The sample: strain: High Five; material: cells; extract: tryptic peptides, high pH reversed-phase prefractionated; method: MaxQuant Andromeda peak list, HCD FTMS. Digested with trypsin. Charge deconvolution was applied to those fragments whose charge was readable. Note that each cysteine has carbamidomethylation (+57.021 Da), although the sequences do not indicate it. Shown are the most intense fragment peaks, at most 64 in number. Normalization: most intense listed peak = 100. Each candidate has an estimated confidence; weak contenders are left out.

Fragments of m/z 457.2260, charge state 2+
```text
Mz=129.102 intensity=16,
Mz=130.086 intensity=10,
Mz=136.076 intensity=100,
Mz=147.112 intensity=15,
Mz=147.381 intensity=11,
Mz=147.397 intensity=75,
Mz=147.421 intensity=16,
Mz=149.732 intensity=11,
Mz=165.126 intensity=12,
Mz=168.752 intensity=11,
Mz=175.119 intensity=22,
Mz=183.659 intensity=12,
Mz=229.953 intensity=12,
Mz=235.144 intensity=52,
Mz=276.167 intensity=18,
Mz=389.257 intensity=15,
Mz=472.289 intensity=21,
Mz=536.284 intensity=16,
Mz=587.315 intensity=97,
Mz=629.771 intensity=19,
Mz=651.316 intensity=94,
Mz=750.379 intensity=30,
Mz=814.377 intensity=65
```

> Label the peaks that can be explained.
  136.076 Y immonium
  175.119 y(1)
  235.144 a(2)
  276.167 y(2)
  389.257 y(3)
  472.289 y(4)-64
  536.284 y(4)
  587.315 y(5)-64
  651.316 y(5)
  750.379 y(6)-64
  814.377 y(6)

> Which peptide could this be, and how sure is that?
VYDM(ox)ITR [confident, 99%]

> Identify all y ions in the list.
y1, y2, y3, y4, y5 and y6.